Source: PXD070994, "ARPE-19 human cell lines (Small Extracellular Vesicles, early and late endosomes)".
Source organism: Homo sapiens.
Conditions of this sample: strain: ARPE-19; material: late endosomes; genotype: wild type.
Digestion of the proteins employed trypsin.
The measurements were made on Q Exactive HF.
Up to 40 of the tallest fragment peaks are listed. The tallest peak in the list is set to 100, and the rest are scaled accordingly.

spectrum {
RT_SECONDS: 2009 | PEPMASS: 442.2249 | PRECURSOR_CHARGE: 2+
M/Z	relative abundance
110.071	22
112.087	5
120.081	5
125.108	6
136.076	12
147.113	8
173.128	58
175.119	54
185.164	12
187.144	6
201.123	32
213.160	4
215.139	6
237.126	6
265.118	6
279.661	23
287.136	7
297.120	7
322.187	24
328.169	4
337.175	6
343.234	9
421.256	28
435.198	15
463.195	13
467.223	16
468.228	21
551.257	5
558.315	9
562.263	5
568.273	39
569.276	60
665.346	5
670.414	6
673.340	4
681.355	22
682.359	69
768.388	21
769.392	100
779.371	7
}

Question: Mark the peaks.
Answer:
ion	m/z
y1	175.119
y2	322.187
y3	421.256
y4	558.315
y4++	279.661
y5	673.340
y5++	337.175
b4	463.195
b5	562.263
y5-H2O++	328.169
a4	435.198
imm. H	110.071
imm. R-NH3	112.087
imm. F	120.081

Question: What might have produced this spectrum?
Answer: [Gln->pyro-Glu]-QVDHVFR (99%)
Probably mixed in: LSLTYER, charge 2, m/z 441.24; its peaks: b2 201.123, y3 467.223, y4 568.273, y5 681.355, y6 768.388